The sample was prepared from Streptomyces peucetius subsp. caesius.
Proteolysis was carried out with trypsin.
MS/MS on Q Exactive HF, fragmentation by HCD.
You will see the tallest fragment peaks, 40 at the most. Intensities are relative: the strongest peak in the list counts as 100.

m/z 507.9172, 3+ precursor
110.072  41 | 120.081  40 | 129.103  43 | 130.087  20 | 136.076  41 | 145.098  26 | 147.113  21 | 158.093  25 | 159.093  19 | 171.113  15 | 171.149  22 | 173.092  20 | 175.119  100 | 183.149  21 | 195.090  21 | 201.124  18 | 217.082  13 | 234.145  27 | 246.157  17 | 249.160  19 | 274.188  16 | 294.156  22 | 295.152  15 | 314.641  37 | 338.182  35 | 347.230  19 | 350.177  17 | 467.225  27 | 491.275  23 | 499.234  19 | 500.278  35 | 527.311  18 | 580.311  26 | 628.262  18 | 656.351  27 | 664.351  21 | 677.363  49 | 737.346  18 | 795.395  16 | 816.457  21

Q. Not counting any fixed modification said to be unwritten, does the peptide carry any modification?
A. No.

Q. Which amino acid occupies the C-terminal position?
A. That is lysine (K).

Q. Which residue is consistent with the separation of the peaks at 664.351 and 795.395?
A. Subtraction gives 131.044, which matches the residue mass of methionine (M) (131.040).

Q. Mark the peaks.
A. {"129.103": "y1-H2O", "110.072": "H immonium", "136.076": "Y immonium", "314.641": "b5²⁺", "234.145": "y2", "664.351": "y6", "147.113": "y1", "130.087": "y1-NH3", "499.234": "b4", "347.230": "y3", "795.395": "y7", "171.113": "a2"}

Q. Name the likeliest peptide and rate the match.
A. PTYHEVMTTDLSK [0.99]
Probably co-isolated: GHVM[+15.9949]ADTDPLEYR/3 at m/z 507.23, with y1 175.119, b2 195.090, b3 294.156, y2 338.182, y3 467.225, y4 580.311, y5 677.363